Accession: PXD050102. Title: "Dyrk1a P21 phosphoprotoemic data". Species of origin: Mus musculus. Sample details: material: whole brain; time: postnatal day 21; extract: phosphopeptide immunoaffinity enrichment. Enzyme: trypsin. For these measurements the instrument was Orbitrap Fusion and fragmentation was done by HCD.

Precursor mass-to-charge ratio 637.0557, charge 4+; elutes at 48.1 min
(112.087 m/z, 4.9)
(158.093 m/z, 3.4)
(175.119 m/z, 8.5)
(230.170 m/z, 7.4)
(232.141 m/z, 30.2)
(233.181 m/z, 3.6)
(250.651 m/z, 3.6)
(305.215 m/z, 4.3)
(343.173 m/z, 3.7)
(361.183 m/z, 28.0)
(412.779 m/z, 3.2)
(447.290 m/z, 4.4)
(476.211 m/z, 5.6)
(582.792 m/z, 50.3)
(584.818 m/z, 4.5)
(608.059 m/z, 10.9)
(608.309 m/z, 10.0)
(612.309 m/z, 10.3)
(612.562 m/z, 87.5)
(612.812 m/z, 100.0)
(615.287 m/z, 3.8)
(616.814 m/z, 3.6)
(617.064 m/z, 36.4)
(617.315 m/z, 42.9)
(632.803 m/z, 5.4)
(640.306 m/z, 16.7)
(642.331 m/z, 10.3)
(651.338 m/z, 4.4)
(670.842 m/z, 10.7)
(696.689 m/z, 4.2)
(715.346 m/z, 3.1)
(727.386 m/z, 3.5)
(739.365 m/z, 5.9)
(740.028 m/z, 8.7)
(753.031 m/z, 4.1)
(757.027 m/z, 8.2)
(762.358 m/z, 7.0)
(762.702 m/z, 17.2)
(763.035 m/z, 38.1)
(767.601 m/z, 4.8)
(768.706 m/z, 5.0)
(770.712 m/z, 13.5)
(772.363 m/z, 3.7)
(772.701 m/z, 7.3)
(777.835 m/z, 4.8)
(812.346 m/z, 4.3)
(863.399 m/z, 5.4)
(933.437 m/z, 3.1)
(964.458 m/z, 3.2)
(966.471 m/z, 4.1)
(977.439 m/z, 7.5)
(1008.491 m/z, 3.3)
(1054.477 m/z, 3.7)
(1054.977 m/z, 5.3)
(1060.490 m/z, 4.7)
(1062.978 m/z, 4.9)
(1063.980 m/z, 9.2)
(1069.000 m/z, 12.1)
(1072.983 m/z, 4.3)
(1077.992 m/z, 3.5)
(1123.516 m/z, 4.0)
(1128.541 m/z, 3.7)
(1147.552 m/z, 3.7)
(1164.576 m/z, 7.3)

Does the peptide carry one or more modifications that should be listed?
Yep: a TMTpro tag on the N-terminus, a TMTpro tag on K2, phosphorylation on S3 and carbamidomethylation on C4.

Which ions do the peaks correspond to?
y1 = 175.119, y2 = 232.141, y3 = 361.183, y4 = 476.211, y10 = 1164.576, y10 2+ = 582.792, y11 2+ = 640.306, y13 2+ = 777.835, b2 2+ = 412.779, y1-NH3 = 158.093, y3-H2O = 343.173, y5-NH3 = 615.287, y6-NH3 = 762.358, y7-NH3 = 863.399, y8-NH3 = 977.439, y10-NH3 = 1147.552, y14-H3PO4 2+ = 812.346, b3-H3PO4 2+ = 447.290, b5-H3PO4 2+ = 584.818, b6-H3PO4 2+ = 642.331, b7-H3PO4 2+ = 670.842, b8-H3PO4 2+ = 727.386, parent-H3PO4 4+ = 612.562, parent-NH3 4+ = 632.803, immonium R-NH3 = 112.087, whole tag = 305.215, parent-H3PO4 4+ isotope = 612.812

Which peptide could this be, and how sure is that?
[TMTpro]-SK[TMTpro]S[Phospho]C[Carbamidomethyl]DDGLNTFRDEGR
Match probability: 90%
Other possibilities: [TMTpro]-S[Phospho]K[TMTpro]SC[Carbamidomethyl]DDGLNTFRDEGR (confidence 10%)
Localization is not certain.

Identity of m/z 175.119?
m/z 175.119 is identified as y1, representing the last residue (R), charge 1+.

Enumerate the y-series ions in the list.
y1, y2, y3, y4, y10, y11 and y13.